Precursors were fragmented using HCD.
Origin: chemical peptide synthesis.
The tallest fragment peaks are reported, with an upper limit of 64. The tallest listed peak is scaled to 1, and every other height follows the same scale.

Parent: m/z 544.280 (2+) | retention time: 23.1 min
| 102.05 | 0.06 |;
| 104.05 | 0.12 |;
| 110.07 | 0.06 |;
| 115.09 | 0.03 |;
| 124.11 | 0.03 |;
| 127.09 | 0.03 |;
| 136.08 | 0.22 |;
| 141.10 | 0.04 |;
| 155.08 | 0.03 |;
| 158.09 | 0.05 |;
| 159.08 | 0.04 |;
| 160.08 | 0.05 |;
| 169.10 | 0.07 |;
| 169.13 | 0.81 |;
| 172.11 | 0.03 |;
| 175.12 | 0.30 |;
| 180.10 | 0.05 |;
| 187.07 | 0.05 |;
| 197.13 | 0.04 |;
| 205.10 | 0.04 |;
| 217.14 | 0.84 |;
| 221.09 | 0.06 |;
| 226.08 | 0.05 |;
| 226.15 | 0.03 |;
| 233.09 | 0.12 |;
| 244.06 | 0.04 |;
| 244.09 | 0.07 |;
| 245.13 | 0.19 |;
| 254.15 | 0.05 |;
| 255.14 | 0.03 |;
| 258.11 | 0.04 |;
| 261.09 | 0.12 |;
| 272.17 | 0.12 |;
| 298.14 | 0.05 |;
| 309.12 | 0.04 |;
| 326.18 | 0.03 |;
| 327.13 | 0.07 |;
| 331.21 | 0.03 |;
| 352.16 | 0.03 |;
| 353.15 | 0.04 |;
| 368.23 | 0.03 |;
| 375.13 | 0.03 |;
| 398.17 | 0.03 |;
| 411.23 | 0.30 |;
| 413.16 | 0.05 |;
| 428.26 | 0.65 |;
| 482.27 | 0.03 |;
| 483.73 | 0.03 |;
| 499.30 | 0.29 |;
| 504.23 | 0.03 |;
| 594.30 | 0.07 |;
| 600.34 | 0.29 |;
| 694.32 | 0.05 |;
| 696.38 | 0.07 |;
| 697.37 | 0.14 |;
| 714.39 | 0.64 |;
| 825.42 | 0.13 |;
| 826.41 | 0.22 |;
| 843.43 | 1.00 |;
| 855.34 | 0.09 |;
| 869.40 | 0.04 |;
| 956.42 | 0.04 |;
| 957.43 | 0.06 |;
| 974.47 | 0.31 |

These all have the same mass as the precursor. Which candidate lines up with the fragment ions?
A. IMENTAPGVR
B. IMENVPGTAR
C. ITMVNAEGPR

Option A: IMENTAPGVR.

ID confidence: 0.99
Peak annotations: imm(E) = 102.05, imm(M) = 104.05, int PG-CO = 127.09, int AP-CO = 141.10, int PG = 155.08, y1-NH3 = 158.09, int AP = 169.10, y1 = 175.12, a2 = 217.14, int EN-H2O = 226.08, int ME-CO = 233.09, int EN = 244.09, b2 = 245.13, int PGV = 254.15, int ME = 261.09, y3 = 331.21, int MEN = 375.13, y4-NH3 = 411.23, y4 = 428.26, y5-NH3 = 482.27, y5 = 499.30, y6 = 600.34, y7-H2O = 696.38, y7-NH3 = 697.37, y7 = 714.39, y8-H2O = 825.42, y8-NH3 = 826.41, y8 = 843.43, y9-NH3 = 957.43, y9 = 974.47